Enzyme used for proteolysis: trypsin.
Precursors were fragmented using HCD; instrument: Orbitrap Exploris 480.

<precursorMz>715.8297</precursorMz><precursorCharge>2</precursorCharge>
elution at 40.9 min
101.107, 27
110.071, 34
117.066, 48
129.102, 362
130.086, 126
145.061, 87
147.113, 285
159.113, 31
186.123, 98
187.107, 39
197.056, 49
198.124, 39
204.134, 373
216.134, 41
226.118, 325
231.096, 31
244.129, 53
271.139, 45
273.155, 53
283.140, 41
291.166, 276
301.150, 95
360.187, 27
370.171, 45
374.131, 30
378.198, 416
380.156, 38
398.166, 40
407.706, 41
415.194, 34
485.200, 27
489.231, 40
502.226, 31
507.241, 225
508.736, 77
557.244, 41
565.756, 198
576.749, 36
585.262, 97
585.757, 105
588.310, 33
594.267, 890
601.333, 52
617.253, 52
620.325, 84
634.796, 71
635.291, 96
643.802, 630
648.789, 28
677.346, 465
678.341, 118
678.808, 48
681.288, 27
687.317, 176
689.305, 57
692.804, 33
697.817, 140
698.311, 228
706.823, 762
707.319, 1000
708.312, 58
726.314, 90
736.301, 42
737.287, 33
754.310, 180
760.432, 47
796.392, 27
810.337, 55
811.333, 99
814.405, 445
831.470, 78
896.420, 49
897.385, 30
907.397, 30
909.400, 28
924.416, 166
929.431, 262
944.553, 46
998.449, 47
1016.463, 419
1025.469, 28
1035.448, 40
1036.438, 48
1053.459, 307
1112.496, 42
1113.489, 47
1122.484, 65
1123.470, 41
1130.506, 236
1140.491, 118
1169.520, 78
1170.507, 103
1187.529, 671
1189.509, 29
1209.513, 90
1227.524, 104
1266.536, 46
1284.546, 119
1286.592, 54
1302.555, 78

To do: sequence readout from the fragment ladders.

The neutral mass of the precursor (m/z 715.8297, 2+) is 1429.645 Da.

y series, read from the C-terminus, starting from water plus a proton (19.018):
y1 147.113: +128.095 = K
y2 204.134: +57.021 = G
y3 291.166: +87.032 = S
y4 378.198: +87.032 = S
y5 507.241: +129.043 = E
y6 620.325: +113.084 = L/I
y7 677.346: +57.021 = G
y8 814.405: +137.059 = H
y9 929.431: +115.026 = D
y10 1016.463: +87.032 = S
y11 1130.506: +114.043 = N
y12 1187.529: +57.023 = G
y13 1286.592: +99.063 = V
Beyond the last y ion, up to the whole peptide (MH+): 144.06 = a gap that could be G + S

Beginning at a proton (1.007), read the b ions from the N-terminus:
b2 145.061: +144.054 = a gap that could be G + S
b3 244.129: +99.068 = V
b4 301.150: +57.021 = G
b5 415.194: +114.044 = N
b6 502.226: +87.032 = S
b7 617.253: +115.027 = D
b8 754.310: +137.057 = H
b9 811.333: +57.023 = G
b10 924.416: +113.083 = L/I
b11 1053.459: +129.043 = E
b12 1140.491: +87.032 = S
b13 1227.524: +87.033 = S
b14 1284.546: +57.022 = G
Step from the final b ion to the whole peptide (MH+ - H2O): 128.10 = K

Together the steps give <gap 144.054>VGNSDHGLESSGK, with each open stretch written as its mass. I and L are not distinguished.

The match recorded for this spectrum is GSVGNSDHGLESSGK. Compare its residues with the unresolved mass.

GS accounts for the 144.054 gap (calc. 144.053).
Total: 1429.643 Da calculated, 1429.645 Da from the precursor.

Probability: 0.99
Assigned peaks:
ion	m/z
K immonium	101.107
H immonium	110.071
a2+	117.066
y1-H2O+	129.102
y1-NH3+	130.086
b2+	145.061
y1+	147.113
y2-H2O+	186.123
y2-NH3+	187.107
y2+	204.134
a3+	216.134
b3-H2O+	226.118
b3+	244.129
int VGN	271.139
y3-H2O+	273.155
b4-H2O+	283.140
y3+	291.166
b4+	301.150
y4-H2O+	360.187
int GNSD	374.131
y4+	378.198
b5-NH3+	398.166
y8++	407.706
b5+	415.194
b6-NH3+	485.200
y5-H2O+	489.231
b6+	502.226
y5+	507.241
y10++	508.736
y11-NH3++	557.244
y11++	565.756
y12-H2O++	585.262
y12-NH3++	585.757
y12++	594.267
b7+	617.253
y6+	620.325
y13-H2O++	634.796
y13-NH3++	635.291
y13++	643.802
y7+	677.346
y14-NH3++	678.808
y14++	687.317
prec-H2O++	706.823
prec-NH3++	707.319
a8+	726.314
b8-H2O+	736.301
b8-NH3+	737.287
b8+	754.310
y8-H2O+	796.392
b9+	811.333
y8+	814.405
a10+	896.420
b10-NH3+	907.397
b10+	924.416
y9+	929.431
y10-H2O+	998.449
y10+	1016.463
a11+	1025.469
b11-H2O+	1035.448
b11-NH3+	1036.438
b11+	1053.459
y11-H2O+	1112.496
y11-NH3+	1113.489
b12-H2O+	1122.484
b12-NH3+	1123.470
y11+	1130.506
b12+	1140.491
y12-H2O+	1169.520
y12-NH3+	1170.507
y12+	1187.529
b13-H2O+	1209.513
b13+	1227.524
b14-H2O+	1266.536
b14+	1284.546
y13+	1286.592